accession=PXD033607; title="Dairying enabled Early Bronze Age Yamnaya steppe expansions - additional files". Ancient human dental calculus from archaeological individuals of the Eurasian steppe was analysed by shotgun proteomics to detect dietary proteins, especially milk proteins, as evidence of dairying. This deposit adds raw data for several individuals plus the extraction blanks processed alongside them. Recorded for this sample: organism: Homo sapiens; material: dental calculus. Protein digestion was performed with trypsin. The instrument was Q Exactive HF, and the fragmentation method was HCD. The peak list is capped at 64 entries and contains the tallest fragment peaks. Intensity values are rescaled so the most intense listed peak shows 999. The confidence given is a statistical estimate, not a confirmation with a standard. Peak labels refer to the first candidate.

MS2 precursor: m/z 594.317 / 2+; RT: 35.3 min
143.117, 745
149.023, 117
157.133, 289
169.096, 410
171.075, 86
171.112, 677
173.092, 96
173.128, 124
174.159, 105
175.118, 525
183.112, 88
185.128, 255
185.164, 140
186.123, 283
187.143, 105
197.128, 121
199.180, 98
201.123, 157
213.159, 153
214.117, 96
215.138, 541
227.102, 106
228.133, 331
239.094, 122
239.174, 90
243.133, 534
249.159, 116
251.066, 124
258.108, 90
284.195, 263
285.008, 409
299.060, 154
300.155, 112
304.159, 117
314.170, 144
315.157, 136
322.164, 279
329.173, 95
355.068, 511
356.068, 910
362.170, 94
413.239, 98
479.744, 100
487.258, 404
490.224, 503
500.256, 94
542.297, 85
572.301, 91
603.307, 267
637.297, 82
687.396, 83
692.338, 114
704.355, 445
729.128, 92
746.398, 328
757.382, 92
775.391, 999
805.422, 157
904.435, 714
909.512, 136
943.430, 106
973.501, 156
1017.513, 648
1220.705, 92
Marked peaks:
175.118: y1 +R
304.159: y2 +E
490.224: y4 +GE
603.307: y5 +L
704.355: y6 +T
775.391: y7 +A
904.435: y8 +E
1017.513: y9 +L
171.112: b2 +AV
284.195: b3 +L
413.239: b4 +E
757.382: y7-H2O
500.256: y9-H2O++
143.117: a2
300.155: int(LGE)
314.170: int(LEA)
Top hit: AVLEATLGEER
Confidence: confident
Modified residues: none
Matched intensity: 41%
Backbone bonds with an ion: 8 of 10
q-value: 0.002
Order taken from the database: A1-V2, G8-E9